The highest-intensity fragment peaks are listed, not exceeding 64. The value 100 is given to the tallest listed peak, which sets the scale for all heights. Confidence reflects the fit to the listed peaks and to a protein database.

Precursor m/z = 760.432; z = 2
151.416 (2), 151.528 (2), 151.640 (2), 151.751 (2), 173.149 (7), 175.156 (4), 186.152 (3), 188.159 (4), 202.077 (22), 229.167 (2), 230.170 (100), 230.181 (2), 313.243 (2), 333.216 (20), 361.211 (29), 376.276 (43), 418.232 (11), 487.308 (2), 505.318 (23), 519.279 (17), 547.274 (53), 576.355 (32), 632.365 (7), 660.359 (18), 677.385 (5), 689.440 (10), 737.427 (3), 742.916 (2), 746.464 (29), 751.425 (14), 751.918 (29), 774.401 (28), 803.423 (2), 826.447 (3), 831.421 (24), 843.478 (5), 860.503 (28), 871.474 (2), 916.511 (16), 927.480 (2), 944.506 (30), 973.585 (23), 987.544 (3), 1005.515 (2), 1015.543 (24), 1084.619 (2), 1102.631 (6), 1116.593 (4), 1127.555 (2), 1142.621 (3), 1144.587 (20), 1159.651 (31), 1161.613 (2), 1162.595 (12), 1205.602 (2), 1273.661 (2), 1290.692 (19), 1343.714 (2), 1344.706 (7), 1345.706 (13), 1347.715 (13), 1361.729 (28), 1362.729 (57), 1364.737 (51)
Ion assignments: 376.28 is y1 +K[TMT6plex]; 505.32 is y2 +E; 576.36 is y3 +A; 689.44 is y4 +L; 746.46 is y5 +G; 860.50 is y6 +N; 973.59 is y7 +L; 1102.63 is y8 +E; 1159.65 is y9 +G; 361.21 is b1 +[TMT6plex]-M; 418.23 is b2 +G; 547.27 is b3 +E; 660.36 is b4 +L; 774.40 is b5 +N; 831.42 is b6 +G; 944.51 is b7 +L; 1015.54 is b8 +A; 1144.59 is b9 +E; 487.31 is y2-18; 843.48 is y6-17; 1084.62 is y8-18; 1142.62 is y9-17; 927.48 is b7-17; 1127.56 is b9-17; 333.22 is a1; 519.28 is a3; 632.37 is a4; 803.42 is a6; 916.51 is a7; 987.54 is a8; 1116.59 is a9; 751.43 is precursor-18(2+); 751.92 is precursor-17(2+); 230.17 is intact tag
Matches: {"[TMT6plex]-MGELNGLAEK[TMT6plex]": 0.99}
Mods: a TMT 6/10/11-plex tag on the N-terminus and a TMT 6/10/11-plex tag on K10 | Calculated mass: 1518.8482 Da | Bonds covered: 9 of 9 | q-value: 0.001 | Precursor neutral mass: 1518.849 Da | Residues whose order the peaks leave open: none

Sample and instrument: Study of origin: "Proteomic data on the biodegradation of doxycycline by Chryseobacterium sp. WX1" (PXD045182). Organism(s): Chryseobacterium sp. P567. The sample: strain: WX1; material: cells; time: 24 h; medium: doxycycline degradation medium. The proteins were cleaved with trypsin. Fragmentation: HCD; instrument: Orbitrap Exploris 480.